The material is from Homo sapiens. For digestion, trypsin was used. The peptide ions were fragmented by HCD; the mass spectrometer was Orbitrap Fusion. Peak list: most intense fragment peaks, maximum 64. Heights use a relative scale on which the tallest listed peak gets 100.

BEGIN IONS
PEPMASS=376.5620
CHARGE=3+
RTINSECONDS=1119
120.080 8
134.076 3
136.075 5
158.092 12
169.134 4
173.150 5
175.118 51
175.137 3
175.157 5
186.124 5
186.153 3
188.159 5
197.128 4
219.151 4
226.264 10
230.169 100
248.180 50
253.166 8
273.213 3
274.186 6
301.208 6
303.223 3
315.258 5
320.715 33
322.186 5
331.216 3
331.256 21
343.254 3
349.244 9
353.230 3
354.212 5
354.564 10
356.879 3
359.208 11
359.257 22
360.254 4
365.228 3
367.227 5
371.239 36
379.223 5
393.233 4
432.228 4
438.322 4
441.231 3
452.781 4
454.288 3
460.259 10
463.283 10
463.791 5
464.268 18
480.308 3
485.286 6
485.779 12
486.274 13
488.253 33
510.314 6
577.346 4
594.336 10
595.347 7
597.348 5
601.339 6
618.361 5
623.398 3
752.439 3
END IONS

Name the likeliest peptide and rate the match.
(+229.16)-EELRPVR
Reliability: confident
Alternatives: none

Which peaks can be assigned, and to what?
158.092: y(1)-NH3
175.118: y(1)
186.124: y(3)++
230.169: intact tag
274.186: y(2)
320.715: y(5)++
331.216: a(1)
353.230: y(3)-H2O
354.212: y(3)-NH3
359.208: b(1)
371.239: y(3)
379.223: b(4)++
460.259: a(2)
488.253: b(2)
510.314: y(4)-NH3
601.339: b(3)
623.398: y(5)-NH3
752.439: y(6)-NH3